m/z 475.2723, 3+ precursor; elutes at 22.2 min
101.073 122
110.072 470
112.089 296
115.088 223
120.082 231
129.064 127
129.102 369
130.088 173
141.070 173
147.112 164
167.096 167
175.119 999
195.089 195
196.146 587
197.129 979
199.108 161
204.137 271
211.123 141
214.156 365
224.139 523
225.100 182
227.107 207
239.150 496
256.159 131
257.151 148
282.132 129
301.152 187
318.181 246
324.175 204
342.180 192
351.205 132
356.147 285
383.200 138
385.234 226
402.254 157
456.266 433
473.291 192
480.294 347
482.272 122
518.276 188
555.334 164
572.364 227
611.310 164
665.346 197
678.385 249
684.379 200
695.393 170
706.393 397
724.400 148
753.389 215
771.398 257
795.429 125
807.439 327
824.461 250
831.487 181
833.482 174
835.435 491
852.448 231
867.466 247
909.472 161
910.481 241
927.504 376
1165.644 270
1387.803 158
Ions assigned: y(1) +R (175.119); y(3) +AR (402.254); y(4) +A (473.291); y(5) +V (572.364); y(6)²⁺ +E (351.205); y(8) +PE (927.504); b(7) (852.448); y(3)-NH3 (385.234); y(4)-NH3 (456.266); y(5)-NH3 (555.334); y(6)-NH3 (684.379); y(8)-NH3 (910.481); y(10)-NH3 (1165.644); b(2)-H2O (224.139); b(4)-NH3 (480.294); b(6)-NH3 (706.393); b(7)-NH3 (835.435); a(2) (214.156); a(7) (824.461); internal-PEE (356.147); internal-RPE (383.200); internal-VRPE (482.272)
Best candidate: QLVRPEEVAARR (confidence 90%)
Chemical formula: C60H106N22O18
Calculated monoisotopic mass: 1422.8055 Da
Share of listed intensity explained: 41%
Bonds covered: 6 of 11
Protein match: Small ribosomal subunit protein uS5 (rpsE, Q8NSX5)
Precursor neutral mass: 1422.795 Da
Residues whose order the peaks leave open: Q1-R4, P5-E6, A10-R11

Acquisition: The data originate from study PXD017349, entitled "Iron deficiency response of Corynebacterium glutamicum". This sample is of Corynebacterium glutamicum ATCC 13032 origin. Experimental condition: strain: ATCC 13032; genotype: wild type; material: cells; medium: glucose minimal medium; time: late exponential phase; treatment: regular iron; dose: 36 µM iron. Protein digestion was performed with trypsin. Instrument | TripleTOF 6600.